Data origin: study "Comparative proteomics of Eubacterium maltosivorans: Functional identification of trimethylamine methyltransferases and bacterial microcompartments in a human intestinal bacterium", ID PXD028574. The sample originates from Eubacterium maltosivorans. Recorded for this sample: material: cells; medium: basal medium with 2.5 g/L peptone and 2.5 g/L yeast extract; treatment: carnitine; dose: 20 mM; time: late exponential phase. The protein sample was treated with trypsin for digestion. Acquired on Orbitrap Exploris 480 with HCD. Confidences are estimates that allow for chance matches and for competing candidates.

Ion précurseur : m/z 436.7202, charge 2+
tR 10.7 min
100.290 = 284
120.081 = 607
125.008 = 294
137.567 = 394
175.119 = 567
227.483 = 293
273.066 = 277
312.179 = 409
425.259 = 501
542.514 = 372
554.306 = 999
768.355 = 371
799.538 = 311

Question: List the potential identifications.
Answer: NGFELHR (99%)

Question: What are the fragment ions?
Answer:
y1	175.119
y2	312.179
y3	425.259
y4	554.306
F immonium	120.081

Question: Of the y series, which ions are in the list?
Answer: y1, y2, y3 and y4.

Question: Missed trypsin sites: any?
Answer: No.